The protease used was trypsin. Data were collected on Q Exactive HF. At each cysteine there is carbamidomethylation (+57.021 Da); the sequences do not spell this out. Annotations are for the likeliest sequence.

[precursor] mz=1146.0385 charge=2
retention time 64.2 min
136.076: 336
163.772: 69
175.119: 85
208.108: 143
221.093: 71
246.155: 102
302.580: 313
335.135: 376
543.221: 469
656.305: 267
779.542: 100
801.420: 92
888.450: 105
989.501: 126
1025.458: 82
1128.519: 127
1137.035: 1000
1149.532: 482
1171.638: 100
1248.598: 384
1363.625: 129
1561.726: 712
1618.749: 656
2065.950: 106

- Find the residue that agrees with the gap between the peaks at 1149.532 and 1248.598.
  A residue mass of 99.068, that of valine (V), matches the observed gap of 99.066.

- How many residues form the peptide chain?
  Residues: 21.

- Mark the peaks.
  * 175.119 = y1 +R
* 246.155 = y2 +A
* 801.420 = y7
* 888.450 = y8 +S
* 989.501 = y9 +T
* 1149.532 = y10 +C
* 1248.598 = y11 +V
* 1363.625 = y12 +D
* 1618.749 = y15 +GPT
* 2065.950 = y19
* 208.108 = b2-H2O
* 543.221 = b5-NH3
* 656.305 = b6-NH3
* 1025.458 = b10-H2O
* 1137.035 = prec-H2O++
* 221.093 = internal YG
* 335.135 = internal YGN
* 136.076 = Imm-Y

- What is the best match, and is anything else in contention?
  QPYGNLGPTDVCTSANQELAR 99%

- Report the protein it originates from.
  Beta-D-xylosidase 4 (KK1_017670, A0A151T7W7), residues 52 to 72 (shared; other genes: 1).

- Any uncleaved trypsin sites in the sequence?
  Count: 0.

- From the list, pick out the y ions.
  y1, y2, y7, y8, y9, y10, y11, y12, y15 and y19.

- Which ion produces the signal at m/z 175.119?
  What appears at m/z 175.119 is y1, namely the last residue (R), charge 1+.